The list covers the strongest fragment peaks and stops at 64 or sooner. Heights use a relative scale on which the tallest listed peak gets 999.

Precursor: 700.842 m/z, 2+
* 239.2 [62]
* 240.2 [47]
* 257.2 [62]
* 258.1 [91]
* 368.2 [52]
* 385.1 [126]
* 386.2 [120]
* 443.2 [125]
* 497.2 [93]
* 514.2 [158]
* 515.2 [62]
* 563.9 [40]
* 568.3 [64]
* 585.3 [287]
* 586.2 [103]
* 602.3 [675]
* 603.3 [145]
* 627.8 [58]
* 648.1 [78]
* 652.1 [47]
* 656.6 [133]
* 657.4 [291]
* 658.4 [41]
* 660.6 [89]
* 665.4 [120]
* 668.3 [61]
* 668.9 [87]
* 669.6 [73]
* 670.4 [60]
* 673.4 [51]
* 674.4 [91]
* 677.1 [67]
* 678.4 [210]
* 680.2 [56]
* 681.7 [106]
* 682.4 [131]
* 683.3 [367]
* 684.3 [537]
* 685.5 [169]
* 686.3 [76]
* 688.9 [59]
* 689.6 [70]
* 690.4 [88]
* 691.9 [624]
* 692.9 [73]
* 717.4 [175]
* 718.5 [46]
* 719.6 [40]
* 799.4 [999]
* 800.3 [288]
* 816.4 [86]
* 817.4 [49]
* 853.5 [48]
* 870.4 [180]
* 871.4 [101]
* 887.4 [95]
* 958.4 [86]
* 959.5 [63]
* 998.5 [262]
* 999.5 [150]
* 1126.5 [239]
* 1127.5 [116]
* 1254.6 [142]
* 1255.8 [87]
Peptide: [Formyl]-REEAAVDAQQQK
Chance of being right: 0.80
Close rivals: something unlisted - 0.20
Identified fragments:
799.4 → b7+
602.3 → y5+
691.9 → precursor-H2O++
684.3 → b6+
800.3 → b7+ 13C
585.3 → b5+
998.5 → b9+
1126.5 → b10+
870.4 → b8+
717.4 → y6+
514.2 → b4+
999.5 → b9+ 13C
603.3 → y5+ 13C
1254.6 → b11+
385.1 → y3-H2O+
443.2 → b3+
1127.5 → b10+ 13C
586.2 → b5+ 13C
871.4 → b8+ 13C
887.4 → y8+
497.2 → b4-NH3+
258.1 → y2-NH3+
816.4 → y7+
958.4 → y9+
568.3 → b5-NH3+
959.5 → y9+ 13C
257.2 → y2-H2O+
515.2 → b4+ 13C
627.8 → b11++
817.4 → y7+ 13C
853.5 → b8-NH3+
718.5 → y6+ 13C
563.9 → b10++

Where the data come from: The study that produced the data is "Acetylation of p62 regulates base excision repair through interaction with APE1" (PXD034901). Sampled organism(s): Homo sapiens. Recorded for this sample: material: cells; genotype: Flag-p62 K264Q (acetylation-mimic) expression; treatment: pull-down bait Flag-p62-K264Q; extract: Flag-M2 affinity purification. The peptides result from digestion with trypsin. The fragmentation method was CID, and the measurements were made on LTQ Orbitrap Elite. Expect fragment mass errors of up to 0.5 m/z.